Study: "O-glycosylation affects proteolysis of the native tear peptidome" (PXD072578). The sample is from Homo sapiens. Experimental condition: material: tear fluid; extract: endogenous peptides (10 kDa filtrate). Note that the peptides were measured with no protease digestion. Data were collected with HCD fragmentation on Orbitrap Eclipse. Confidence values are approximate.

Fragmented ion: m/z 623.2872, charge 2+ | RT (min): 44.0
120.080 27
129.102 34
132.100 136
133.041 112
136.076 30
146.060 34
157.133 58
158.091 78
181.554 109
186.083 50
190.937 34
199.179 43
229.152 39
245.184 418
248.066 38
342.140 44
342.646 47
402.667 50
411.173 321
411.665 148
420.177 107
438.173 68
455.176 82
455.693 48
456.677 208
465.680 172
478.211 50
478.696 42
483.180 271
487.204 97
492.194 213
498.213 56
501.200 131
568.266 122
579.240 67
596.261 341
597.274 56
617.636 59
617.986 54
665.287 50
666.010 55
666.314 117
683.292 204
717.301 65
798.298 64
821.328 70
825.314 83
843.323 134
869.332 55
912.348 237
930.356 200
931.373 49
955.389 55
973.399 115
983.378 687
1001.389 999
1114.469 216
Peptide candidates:
1. NAC[Carbamidomethyl]HLSC[Carbamidomethyl]SALL - firm, 99%
Modifications: carbamidomethylation on C3 and carbamidomethylation on C7 | Chemical formula: C50H84N16O17S2 | Matched intensity: 70% | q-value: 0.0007 | Protein match: Lysozyme C (LYZ, P61626) | Location: 93-103 | Observed mass: 1244.560 Da
Peaks accounted for:
y1: 132.100
y2: 245.184
b4: 483.180
b5: 596.261
b6: 683.292
b7: 843.323
b8: 930.356
b8^2: 465.680
b9: 1001.389
b9^2: 501.200
b10: 1114.469
b5-NH3: 579.240
b6-H2O: 665.287
b7-H2O: 825.314
b8-H2O: 912.348
b8-H2O^2: 456.677
b9-H2O: 983.378
b9-H2O^2: 492.194
a2: 158.091
a5: 568.266
a9: 973.399
internal C[Carbamidomethyl]HLS: 498.213
Imm-C(cam): 133.041